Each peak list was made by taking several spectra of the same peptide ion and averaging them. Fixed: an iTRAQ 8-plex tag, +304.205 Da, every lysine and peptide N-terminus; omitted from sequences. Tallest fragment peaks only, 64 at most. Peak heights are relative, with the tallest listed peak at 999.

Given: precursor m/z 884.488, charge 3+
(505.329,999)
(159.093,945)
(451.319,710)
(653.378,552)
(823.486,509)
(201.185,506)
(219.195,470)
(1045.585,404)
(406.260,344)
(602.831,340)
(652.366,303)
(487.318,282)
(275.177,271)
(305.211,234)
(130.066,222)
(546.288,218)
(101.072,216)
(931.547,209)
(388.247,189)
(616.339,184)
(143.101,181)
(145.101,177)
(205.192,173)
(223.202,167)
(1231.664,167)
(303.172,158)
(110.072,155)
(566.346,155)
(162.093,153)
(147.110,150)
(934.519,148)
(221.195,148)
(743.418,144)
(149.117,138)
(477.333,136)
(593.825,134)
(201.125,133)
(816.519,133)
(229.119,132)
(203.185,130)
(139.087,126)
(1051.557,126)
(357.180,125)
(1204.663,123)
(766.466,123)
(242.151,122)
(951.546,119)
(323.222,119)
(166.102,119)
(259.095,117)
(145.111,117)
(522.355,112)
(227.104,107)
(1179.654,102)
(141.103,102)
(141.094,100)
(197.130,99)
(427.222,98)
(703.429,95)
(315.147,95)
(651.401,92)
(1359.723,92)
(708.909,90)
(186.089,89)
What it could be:
  TVPTLDNWQLDLQGISDK 0.99
Monoisotopic mass: 2650.4428 Da | Intensity explained: 55% | Backbone bonds with an ion: 15 of 17 | Protein match: Histidinol-phosphate aminotransferase (hisC, P06986) | Protein positions: 126-143 | Organism: Escherichia coli | Stretches of unproven order: P3-T4, D11-L12
Fragment assignments: imm(Q) 101.072; imm(W) 159.093; int QG 186.089; int VP 197.130; int IS 201.125; int LD 229.119; int QL 242.151; whole tag 305.211; int WQ 315.147; int QLD 357.180; b1 406.260; int PTLD 427.222; y1 451.319; a2 477.333; b2-H2O 487.318; b2 505.329; y2 566.346; y3 653.378; b4 703.429; y4 766.466; b5 816.519; y5 823.486; b6 931.547; y6-NH3 934.519; y6 951.546; b7 1045.585; y8 1179.654; b8 1231.664; b9 1359.723

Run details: Sampled organism(s): Escherichia coli. Frag. method: HCD.